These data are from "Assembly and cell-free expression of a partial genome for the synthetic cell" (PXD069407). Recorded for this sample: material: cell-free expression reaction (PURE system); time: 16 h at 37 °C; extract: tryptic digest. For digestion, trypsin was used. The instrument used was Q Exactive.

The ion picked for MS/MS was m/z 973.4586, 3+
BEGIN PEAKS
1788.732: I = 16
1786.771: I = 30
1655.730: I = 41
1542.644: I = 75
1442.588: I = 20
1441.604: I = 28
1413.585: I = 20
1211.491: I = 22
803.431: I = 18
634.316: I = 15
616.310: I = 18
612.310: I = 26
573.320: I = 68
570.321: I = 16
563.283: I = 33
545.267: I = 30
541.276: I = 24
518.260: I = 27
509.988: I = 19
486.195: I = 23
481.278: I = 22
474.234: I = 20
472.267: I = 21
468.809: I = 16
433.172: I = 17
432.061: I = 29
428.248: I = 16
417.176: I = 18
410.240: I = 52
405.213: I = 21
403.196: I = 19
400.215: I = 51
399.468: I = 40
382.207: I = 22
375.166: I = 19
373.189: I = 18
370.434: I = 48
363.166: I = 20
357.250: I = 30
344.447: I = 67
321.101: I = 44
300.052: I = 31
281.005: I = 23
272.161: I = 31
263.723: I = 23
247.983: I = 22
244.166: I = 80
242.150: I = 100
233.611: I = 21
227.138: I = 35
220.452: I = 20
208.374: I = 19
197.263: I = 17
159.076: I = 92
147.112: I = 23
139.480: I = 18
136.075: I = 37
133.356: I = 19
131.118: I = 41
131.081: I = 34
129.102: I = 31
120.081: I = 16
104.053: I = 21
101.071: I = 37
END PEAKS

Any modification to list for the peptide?
Yes, report glutathionylation on C18.

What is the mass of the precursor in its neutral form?
Take the m/z, subtract 1.00728, multiply what remains by 3, and you get 2917.354 Da.

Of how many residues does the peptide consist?
Its length is 25 residues.

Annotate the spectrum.
147.11: y1 +K; 244.17: y2 +P; 357.25: y3 +L; 573.32: y5 +TD; 803.43: y7 +MV; 1211.49: y8 +C[Glutathione]; 1441.60: y10 +TE; 1542.64: y11 +T; 1655.73: y12 +I; 1786.77: y13 +M; 159.08: b2 +SA; 272.16: b3 +L; 400.22: b4 +Q; 563.28: b5 +Y; 634.32: b6 +A; 129.10: y1-H2O; 227.14: y2-NH3; 382.21: b4-H2O; 545.27: b5-H2O; 616.31: b6-H2O; 131.08: a2; 242.15: int. LQ; 363.17: int. QYA; 373.19: int. AGLM; 405.21: int. LQY; 101.07: immonium Q; 104.05: immonium M; 136.08: immonium Y

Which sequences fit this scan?
SALQYAASVAGLMITTEC[Glutathione]MVTDLPK (prob. 0.90)

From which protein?
Chaperonin GroEL (groEL, P0A6F7, Escherichia coli), residues 502 to 526.

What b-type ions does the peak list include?
b2, b3, b4, b5 and b6.